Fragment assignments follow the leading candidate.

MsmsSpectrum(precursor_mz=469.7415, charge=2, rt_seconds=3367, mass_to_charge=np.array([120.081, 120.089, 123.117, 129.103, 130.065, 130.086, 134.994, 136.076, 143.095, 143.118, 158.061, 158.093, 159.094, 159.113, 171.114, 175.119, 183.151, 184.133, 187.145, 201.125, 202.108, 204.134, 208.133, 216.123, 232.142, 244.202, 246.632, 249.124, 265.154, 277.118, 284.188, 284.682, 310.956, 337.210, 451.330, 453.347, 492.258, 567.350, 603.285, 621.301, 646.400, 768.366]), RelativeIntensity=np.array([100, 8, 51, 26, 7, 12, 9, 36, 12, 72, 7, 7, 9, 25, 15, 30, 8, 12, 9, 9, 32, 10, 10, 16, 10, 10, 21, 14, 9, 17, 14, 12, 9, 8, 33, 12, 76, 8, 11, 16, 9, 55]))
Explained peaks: imm. F at 120.081, a(2) at 143.118, y(1)-NH3 at 158.093, b(2) at 171.114, y(1) at 175.119, y(2) at 232.142, y(4)^2 at 246.632, int. FE-CO at 249.124, int. FE at 277.118, y(4) at 492.258, y(5)-H2O at 603.285, y(5) at 621.301, y(6) at 768.366
Possible peptides:
- GIFEP[Oxidation]FGR, more likely than not
Measured neutral mass: 937.468 Da

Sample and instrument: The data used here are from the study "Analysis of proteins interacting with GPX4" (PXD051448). Sample from Homo sapiens. Conditions of this sample: strain: HEK293T; material: cell lysate; genotype: empty vector; extract: anti-Flag immunoprecipitation. Proteins were subjected to digestion with trypsin. Mass spectrometer: LTQ Orbitrap. Fragmentation method: HCD.